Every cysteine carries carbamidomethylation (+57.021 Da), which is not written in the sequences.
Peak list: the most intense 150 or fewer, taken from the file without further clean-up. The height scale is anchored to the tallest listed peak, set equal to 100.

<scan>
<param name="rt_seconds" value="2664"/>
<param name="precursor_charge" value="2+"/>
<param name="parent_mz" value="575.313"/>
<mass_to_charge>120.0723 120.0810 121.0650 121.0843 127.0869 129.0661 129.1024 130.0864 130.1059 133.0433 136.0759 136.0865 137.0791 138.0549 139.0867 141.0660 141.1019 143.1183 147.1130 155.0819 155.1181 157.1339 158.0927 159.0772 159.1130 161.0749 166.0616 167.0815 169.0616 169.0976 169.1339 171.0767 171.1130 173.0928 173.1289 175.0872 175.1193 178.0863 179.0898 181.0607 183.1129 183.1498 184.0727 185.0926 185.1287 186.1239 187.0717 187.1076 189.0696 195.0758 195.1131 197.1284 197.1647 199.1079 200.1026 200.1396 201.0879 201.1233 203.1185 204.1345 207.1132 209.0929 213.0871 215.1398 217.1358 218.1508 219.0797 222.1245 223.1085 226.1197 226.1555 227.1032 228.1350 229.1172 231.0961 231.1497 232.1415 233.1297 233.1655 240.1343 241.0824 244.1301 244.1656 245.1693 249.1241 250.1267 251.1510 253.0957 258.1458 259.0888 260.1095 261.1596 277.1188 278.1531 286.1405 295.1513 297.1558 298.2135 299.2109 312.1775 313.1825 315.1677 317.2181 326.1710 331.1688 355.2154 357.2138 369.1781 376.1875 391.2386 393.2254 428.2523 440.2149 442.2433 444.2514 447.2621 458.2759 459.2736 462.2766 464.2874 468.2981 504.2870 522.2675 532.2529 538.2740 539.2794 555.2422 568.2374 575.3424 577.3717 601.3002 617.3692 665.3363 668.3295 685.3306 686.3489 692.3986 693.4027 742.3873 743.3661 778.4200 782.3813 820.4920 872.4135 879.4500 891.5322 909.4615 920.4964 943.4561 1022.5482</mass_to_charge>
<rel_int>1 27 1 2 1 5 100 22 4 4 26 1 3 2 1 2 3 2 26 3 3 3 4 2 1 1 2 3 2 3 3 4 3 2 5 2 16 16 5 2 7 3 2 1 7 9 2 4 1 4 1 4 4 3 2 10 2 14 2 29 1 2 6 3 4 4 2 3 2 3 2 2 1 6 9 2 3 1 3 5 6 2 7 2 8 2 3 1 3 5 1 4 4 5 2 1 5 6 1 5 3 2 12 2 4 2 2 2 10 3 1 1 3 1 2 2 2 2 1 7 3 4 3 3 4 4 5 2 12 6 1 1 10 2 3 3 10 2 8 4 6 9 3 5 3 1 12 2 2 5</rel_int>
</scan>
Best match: EEAKDLFLGK (confident)
Modifications: none; Intensity explained: 40%; Termini: one end was not made by the enzyme; Residues whose order the peaks leave open: none
Ions assigned: 129.1024: y1-H2O | 204.1345: y2 | 120.0810: immonium F | 147.1130: y1 | 130.0864: y1-NH3 | 317.2181: y3 | 692.3986: y6 | 376.1875: int(DLF) | 231.0961: a2 | 186.1239: y2-H2O | 464.2874: y4 | 241.0824: b2-H2O | 577.3717: y5 | 555.2422: b5-H2O | 130.1059: y1-H2O+i | 187.1076: y2-NH3 | 440.2149: b4-H2O | 820.4920: y7 | 668.3295: b6-H2O | 121.0843: immonium F+i | 357.2138: int(KDL) | 693.4027: y6+i | 315.1677: int(AKD) | 447.2621: y4-NH3 | 428.2523: int(AKDL) | 891.5322: y8 | 299.2109: y3-H2O

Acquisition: Digest: trypsin. Which instrument and fragmentation? Q Exactive and HCD.